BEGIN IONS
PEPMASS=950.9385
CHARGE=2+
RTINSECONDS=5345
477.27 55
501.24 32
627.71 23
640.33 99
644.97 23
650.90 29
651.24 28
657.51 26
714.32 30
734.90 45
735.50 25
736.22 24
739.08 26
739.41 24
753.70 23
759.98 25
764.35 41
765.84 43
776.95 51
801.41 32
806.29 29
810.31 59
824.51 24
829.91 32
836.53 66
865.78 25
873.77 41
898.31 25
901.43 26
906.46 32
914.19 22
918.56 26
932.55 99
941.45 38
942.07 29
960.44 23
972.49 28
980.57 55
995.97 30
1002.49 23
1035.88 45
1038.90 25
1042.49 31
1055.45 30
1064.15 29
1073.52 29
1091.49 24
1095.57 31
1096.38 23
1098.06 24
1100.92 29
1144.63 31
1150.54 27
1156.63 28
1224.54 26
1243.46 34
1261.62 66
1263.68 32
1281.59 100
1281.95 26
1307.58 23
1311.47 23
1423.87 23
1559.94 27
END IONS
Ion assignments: 477.27 y5, 640.33 y6, 739.41 y7, 810.31 y8, 980.57 y10, 1095.57 y11, 1224.54 y12, 1281.59 y13, 829.91 y16++, 806.29 b7, 1091.49 b10, 1261.62 b12, 960.44 b9-H2O, 1073.52 b10-H2O, 941.45 parent-H2O++, 1096.38 y11 isotope
Possible sequences:
1. EIVDYGEDGLAVYADGSK, 99%
Modified residues: none; Molecular formula: C83H125N19O32; Calculated mass: 1899.8738 Da; Precursor error: -6.0 ppm; Intensity explained: 32%; Cleavages seen: 9 of 17; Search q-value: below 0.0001; Organism: Prymnesium parvum; Observed mass: 1899.862 Da

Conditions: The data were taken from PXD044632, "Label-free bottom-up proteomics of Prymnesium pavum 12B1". The material is from Prymnesium parvum. Experimental condition: strain: 12B1; material: lyophilized cell pellet; extract: tryptic peptides (urea/SDS lysate). Proteolysis: trypsin. Mass spectrometer: Orbitrap Fusion. Fragmentation method: CID. Fragment masses are of low resolution, good to about 0.5 m/z.